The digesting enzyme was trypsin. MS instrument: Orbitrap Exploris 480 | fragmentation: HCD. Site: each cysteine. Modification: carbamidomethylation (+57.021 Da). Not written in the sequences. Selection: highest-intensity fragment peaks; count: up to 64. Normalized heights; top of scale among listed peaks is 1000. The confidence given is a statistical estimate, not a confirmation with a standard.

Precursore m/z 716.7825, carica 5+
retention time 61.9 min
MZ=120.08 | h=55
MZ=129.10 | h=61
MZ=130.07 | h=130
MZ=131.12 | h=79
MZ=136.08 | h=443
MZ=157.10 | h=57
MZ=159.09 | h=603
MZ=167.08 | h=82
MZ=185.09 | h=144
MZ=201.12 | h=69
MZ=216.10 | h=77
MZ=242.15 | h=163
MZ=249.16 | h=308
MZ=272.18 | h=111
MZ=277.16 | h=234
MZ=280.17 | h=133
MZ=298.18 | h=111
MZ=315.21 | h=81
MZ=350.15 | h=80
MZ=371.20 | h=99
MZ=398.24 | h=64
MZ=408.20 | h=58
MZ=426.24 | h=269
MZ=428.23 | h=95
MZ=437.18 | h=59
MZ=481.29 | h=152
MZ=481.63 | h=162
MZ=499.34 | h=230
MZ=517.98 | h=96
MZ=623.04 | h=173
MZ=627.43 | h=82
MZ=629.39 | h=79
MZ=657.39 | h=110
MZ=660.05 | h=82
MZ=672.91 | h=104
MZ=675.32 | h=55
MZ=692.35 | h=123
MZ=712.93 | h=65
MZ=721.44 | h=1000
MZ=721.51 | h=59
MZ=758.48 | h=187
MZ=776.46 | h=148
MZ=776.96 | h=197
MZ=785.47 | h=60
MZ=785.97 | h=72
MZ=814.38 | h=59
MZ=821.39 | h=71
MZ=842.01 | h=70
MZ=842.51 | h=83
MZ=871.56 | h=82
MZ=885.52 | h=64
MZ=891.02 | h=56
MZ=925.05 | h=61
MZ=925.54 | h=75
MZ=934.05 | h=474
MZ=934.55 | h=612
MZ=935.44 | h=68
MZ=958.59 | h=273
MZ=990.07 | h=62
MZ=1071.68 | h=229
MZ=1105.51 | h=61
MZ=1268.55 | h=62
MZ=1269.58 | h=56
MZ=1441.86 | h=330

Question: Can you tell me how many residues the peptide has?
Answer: 31 amino acid residues.

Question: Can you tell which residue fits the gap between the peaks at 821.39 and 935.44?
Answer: The match is asparagine (N): gap 114.05, residue mass 114.04.

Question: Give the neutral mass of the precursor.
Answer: 3578.876 Da. Working: subtract the proton mass 1.00728 from the m/z, then multiply by 5.

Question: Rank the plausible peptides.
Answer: IYMANVENTSYWLQPSLQPSSVISIMKPVRK (confidence 0.99)

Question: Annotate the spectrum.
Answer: 721.44 y13^2 | 934.55 y17^2+i | 159.09 imm W | 934.05 y17^2 | 136.08 imm Y | 1441.86 y13 | 249.16 a2 | 958.59 y8 | 426.24 internal-LQPS | 277.16 b2 | 499.34 y4 | 1071.68 y9 | 776.96 y14-NH3^2 | 758.48 y6 | 623.04 y17^3 | 242.15 internal-LQ | 481.63 y13^3+i | 481.29 y13^3 | 776.46 y14-H2O^2 | 185.09 internal-PS | 280.17 internal-PSL-H2O | 692.35 b6 | 298.18 internal-PSL | 672.91 y12^2 | 371.20 internal-PSSV | 428.23 internal-WLQ | 842.51 y15^2+i | 871.56 y7 | 627.43 y5 | 167.08 internal-PS-H2O | 350.15 internal-YW | 629.39 y11^2 | 216.10 internal-NT | 925.54 y17-NH3^2 | 785.97 y14^2+i | 821.39 b7 | 842.01 y15^2 | 201.12 internal-SL | 935.44 b8 | 712.93 y13-NH3^2 | 885.52 y16^2 | 1105.51 b10-H2O | 925.05 y17-H2O^2 | 129.10 y1-H2O | 785.47 y14^2 | 437.18 internal-SYW | 408.20 b3 | 157.10 internal-PS-CO | 675.32 b6-NH3

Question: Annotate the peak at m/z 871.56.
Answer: Ion y7 is the peak at m/z 871.56: the last 7 residues (IMKPVRK), charge 1+.

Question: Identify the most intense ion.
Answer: m/z 721.44 is assigned as y13^2, that is, the last 13 residues (PSSVISIMKPVRK), charge 2+.

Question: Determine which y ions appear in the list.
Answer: y4, y5, y6, y7, y8, y9, y11, y12, y13, y14, y15, y16 and y17.

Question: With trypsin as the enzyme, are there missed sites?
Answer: missed=1; after R30.